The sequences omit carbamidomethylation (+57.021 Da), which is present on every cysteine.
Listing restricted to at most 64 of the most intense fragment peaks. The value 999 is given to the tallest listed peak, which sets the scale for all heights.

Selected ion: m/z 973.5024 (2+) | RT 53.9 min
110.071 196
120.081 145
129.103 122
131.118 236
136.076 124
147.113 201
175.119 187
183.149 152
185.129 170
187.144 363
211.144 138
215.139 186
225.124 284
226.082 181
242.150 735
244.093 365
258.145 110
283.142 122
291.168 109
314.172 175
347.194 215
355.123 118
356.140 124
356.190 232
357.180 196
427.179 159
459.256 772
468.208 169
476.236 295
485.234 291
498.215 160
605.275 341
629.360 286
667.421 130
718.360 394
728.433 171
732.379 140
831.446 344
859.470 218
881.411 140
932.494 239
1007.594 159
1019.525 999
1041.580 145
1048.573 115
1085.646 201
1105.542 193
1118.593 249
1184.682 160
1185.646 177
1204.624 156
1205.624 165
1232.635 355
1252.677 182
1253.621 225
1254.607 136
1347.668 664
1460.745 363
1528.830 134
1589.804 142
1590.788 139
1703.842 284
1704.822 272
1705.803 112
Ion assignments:
- y1, 147.113
- y3, 291.168
- y5, 459.256
- y7, 629.360
- y8, 728.433
- y9, 859.470
- y11, 1085.646
- b2, 215.139
- y1-H2O, 129.103
- a2, 187.144
Candidates:
#1 TIEECEVILMVGLPASGK (probable, 90%)
Modified residues: only the fixed ones | Molecular formula: C84H144N20O28S2 | Precursor mass error: +0.1 ppm | Share of listed intensity explained: 17% | Cleavages seen: 8 of 17 | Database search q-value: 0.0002 | Protein's organism: Bos taurus | Measured neutral mass: 1944.990 Da | Order taken from the database: T1-I2, E3-V7, G12-L13, P14-A15, S16-G17
Likely co-fragmented peptide: LQNELDNVSTLLEEAEK/2 at m/z 972.99, with b2 242.150, y3 347.194, b3 356.190, y4 476.236, b4 485.234, y5 605.275, y6 718.360, y7 831.446, y8 932.494, y9 1019.525, y10 1118.593, y11 1232.635, y12 1347.668, y13 1460.745, y15 1703.842

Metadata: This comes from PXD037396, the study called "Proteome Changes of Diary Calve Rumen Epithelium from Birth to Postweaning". Sample species: Bos taurus. Protease used: trypsin. The spectra come from Q Exactive HF, and fragmentation was by HCD.